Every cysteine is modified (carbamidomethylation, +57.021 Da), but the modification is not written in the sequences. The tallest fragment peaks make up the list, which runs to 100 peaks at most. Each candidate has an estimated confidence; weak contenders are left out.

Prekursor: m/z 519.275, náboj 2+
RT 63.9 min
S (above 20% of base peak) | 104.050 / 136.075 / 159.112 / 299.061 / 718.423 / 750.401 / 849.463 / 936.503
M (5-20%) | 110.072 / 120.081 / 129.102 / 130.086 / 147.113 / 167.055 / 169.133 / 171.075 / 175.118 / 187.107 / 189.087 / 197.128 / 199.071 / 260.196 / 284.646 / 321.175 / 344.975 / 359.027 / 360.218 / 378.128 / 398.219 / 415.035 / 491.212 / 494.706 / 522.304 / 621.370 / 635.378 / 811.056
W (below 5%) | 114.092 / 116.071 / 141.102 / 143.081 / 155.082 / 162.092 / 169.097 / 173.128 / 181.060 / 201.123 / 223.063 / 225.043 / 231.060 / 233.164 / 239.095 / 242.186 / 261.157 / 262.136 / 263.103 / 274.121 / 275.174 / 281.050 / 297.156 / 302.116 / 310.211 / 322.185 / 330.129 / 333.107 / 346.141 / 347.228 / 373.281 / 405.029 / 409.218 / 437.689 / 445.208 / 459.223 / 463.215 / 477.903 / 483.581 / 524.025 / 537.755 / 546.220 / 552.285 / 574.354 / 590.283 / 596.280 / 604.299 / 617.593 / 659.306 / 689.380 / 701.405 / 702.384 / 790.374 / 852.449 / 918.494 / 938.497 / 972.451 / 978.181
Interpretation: STMPVLSFR, probability 99%
Calculated monoisotopic mass: 1036.5376 Da | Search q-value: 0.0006 | Observed mass: 1036.535 Da | Residues the ladder does not order: S1-T2
What each peak is: y6 at 718.423, immonium M at 104.050, y7 at 849.463, y4 at 522.304, immonium F at 120.081, y5 at 621.370, b2 at 189.087, b2-H2O at 171.075, y1 at 175.118, y3 at 409.218, b3-H2O at 302.116, y2 at 322.185, int PVL at 310.211

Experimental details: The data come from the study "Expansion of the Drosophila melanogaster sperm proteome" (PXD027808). Origin (species): Drosophila melanogaster. Digestion: trypsin. Instrument used: Q Exactive.